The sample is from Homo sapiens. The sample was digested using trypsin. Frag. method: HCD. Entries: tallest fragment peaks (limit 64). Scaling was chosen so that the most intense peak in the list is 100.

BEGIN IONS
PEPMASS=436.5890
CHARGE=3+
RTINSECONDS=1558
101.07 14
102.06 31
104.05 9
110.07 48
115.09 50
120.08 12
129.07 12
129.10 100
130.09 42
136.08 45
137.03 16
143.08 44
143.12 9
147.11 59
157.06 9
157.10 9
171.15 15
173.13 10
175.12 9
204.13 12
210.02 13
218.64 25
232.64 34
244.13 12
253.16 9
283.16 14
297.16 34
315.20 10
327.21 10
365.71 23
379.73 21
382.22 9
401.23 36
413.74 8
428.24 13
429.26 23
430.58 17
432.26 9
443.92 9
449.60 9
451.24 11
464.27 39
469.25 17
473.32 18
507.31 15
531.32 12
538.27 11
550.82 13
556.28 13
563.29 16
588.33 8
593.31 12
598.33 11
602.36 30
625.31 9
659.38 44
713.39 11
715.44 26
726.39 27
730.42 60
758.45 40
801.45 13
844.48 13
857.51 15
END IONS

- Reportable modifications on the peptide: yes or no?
  No, none to report.

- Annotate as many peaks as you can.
  y1-H2O 129.10; y1 147.11; Imm-H 110.07; y1-NH3 130.09; b4 464.27; b5++ 297.16; b4++ 232.64; Imm-E 102.06; y5 602.36; y6 715.44; y4 473.32; prec-H2O+++ 430.58; y7 844.48; b5 593.31; y2 204.13; b3 327.21; b2-NH3 253.16; y7-H2O++ 413.74

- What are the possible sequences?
  * RLGHELELRGK - 99%

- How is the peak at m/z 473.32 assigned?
  m/z 473.32 is assigned as y4, that is, the last 4 residues (LRGK), charge 1+.

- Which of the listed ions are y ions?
  y1, y2, y4, y5, y6 and y7.